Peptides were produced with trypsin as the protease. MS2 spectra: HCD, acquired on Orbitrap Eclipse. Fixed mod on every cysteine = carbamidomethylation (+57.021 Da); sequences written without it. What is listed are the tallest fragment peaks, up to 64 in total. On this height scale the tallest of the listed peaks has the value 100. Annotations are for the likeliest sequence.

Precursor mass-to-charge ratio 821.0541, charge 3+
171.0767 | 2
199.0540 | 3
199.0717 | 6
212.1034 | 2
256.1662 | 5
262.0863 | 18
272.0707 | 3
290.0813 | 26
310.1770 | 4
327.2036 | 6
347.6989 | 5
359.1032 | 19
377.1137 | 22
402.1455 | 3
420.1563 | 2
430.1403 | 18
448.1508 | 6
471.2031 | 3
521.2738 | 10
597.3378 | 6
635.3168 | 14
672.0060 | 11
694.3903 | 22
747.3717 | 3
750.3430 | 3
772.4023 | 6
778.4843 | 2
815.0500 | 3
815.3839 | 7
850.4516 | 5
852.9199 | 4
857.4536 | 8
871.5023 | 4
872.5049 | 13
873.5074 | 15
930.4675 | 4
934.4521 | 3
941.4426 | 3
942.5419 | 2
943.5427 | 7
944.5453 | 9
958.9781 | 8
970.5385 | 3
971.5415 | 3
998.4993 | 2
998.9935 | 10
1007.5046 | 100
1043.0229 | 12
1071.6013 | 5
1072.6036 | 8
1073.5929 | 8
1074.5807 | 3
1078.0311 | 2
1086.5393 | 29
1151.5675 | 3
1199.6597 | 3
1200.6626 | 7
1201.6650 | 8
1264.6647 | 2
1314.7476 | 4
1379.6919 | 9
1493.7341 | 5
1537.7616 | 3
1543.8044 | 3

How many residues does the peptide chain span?
21 residues.

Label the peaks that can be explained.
{"1007.5046": "y17²⁺", "1086.5393": "y19²⁺", "290.0813": "b2", "377.1137": "b3", "359.1032": "b3-H2O", "262.0863": "a2", "430.1403": "b4-H2O", "635.3168": "y5", "1043.0229": "y18²⁺", "998.9935": "y17-NH3²⁺", "521.2738": "y4", "958.9781": "y16²⁺", "815.3839": "parent-NH3³⁺", "772.4023": "y12²⁺", "448.1508": "b4", "850.4516": "y14²⁺", "310.1770": "y2", "930.4675": "y15²⁺", "815.0500": "parent-H2O³⁺", "471.2031": "int PGCGV", "750.3430": "y6", "272.0707": "b2-H2O", "1543.8044": "y12", "998.4993": "y17-H2O²⁺", "212.1034": "int NP", "1078.0311": "y19-NH3²⁺", "420.1563": "a4"}

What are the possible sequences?
- CESAPGCGVWQRPLIDNPNYK (prob. 99%)
Probable second peptide in the scan: AALALQQAPSQVAITR (2+, m/z 819.47): b3 256.1662, b4 327.2036, y8 871.5023, y9 942.5419